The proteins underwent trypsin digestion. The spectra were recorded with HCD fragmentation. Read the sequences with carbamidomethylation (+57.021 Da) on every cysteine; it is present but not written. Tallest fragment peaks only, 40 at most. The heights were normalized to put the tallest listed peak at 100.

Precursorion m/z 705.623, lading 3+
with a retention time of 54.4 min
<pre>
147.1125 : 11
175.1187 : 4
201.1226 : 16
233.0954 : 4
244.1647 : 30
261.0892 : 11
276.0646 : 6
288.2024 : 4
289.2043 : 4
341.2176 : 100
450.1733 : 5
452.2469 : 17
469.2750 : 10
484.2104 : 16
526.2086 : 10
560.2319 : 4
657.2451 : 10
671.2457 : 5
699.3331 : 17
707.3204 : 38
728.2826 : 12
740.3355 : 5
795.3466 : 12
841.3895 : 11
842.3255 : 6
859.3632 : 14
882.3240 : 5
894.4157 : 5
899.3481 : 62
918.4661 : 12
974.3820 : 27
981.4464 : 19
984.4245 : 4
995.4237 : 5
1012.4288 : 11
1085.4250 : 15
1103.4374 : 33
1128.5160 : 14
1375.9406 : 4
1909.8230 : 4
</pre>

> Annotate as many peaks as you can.
147.1125 y1, 244.1647 y2, 341.2176 y3, 469.2750 y4, 699.3331 y6, 859.3632 y7, 974.3820 y8, 1103.4374 y9, 526.2086 b4, 657.2451 b5, 728.2826 b6, 842.3255 b7, 899.3481 b8, 450.1733 b8²⁺, 1012.4288 b9, 452.2469 y4-NH3, 1085.4250 y9-H2O, 882.3240 b8-NH3, 201.1226 a2, 276.0646 DC internal

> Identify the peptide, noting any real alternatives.
1. DLCHMANGIEDCDDQPPK [0.99]

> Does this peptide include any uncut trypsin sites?
No, none.

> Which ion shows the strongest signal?
The ion observed at m/z 341.2176 is y3. It represents the last 3 residues (PPK), charge 1+.